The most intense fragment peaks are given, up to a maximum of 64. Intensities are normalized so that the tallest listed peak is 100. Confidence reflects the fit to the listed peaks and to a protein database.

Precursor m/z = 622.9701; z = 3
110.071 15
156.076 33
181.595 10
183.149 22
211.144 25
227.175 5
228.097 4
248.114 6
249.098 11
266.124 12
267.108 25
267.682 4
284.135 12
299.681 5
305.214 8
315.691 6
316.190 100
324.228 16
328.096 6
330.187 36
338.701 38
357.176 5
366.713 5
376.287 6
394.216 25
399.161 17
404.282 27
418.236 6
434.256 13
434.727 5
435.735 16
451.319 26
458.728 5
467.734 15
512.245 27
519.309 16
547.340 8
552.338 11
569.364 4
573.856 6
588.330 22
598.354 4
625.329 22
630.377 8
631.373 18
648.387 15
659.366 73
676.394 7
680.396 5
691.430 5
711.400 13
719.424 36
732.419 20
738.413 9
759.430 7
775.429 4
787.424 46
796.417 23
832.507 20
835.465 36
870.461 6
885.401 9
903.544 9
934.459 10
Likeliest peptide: [TMTpro]-VDS[Phospho]AQM[Oxidation]PLILDQH, probability 0.99
Monoisotopic mass: 1865.8919 Da | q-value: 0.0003 | Protein: Alpha-sarcoglycan (Sgca, P82350) | Residues: 375-387 | Species: Mus musculus | Observed mass: 1865.888 Da | Residues whose order the peaks leave open: S3-Q5
Peak assignments:
imm H	110.07
y1	156.08
y4-17^2	248.11
y2-18	266.12
y2-17	267.11
y2	284.14
intact tag	305.21
internal-PLI	324.23
internal-LDQ	357.18
a1	376.29
y3	399.16
b1	404.28
y7^2	418.24
y4	512.25
b2	519.31
internal-PLILD	552.34
b3-98	588.33
y5	625.33
b4-98	659.37
internal-PLILDQ	680.40
y6	738.41
b5-98	787.42
y7	835.47
b5	885.40
b6-98	934.46

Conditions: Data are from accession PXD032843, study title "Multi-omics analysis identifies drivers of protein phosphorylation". The biological material was derived from Mus musculus. Experimental condition: strain: Collaborative Cross strains (mixed in multiplex); material: heart; treatment: fasted 6 hours; extract: Fe-NTA phosphopeptide enrichment; multiplexed samples: male and female mice of 58 Collaborative Cross strains plus pooled reference. Proteins were subjected to digestion with trypsin. Precursors were fragmented using HCD.